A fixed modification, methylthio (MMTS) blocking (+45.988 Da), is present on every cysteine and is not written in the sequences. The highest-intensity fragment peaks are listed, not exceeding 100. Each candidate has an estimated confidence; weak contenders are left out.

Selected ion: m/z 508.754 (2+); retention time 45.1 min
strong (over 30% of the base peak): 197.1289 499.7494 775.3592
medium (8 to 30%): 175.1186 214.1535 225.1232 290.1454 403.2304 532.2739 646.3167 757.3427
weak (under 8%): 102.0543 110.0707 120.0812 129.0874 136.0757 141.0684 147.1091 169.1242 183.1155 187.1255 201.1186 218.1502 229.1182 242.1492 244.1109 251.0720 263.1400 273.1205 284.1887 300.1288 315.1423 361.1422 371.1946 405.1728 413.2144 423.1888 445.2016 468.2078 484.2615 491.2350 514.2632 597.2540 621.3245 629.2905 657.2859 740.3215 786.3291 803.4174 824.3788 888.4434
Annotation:
175.1186 → y1 +R
290.1454 → y2 +D
403.2304 → y3 +L
532.2739 → y4 +E
646.3167 → y5 +N
775.3592 → y6 +E
888.4434 → y7 +L
242.1492 → b2 +QL
371.1946 → b3 +E
273.1205 → y2-NH3
514.2632 → y4-H2O
629.2905 → y5-NH3
757.3427 → y6-H2O
225.1232 → b2-NH3
468.2078 → b4-NH3
597.2540 → b5-NH3
824.3788 → b7-H2O
214.1535 → a2
499.7494 → precursor-H2O++
229.1182 → int LD
102.0543 → immonium E
Best match: QLENELDR
Match probability: 0.99
Could also be: none
Modified residues: none
Chemical formula: C41H69N13O17
Cleavages seen: 7 of 7
Protein: ZP domain-containing protein (HPBE_LOCUS6193, A0A3P7Y3L6)
Location: 212-219
Species: Heligmosomoides polygyrus

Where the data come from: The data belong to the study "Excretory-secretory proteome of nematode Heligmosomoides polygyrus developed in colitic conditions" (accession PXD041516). The sample originates from Heligmosomoides polygyrus bakeri. Recorded for this sample: material: excretory-secretory products; time: L4 stage (6 days post infection). Enzyme: trypsin. Note that the instrument was LTQ Orbitrap Elite.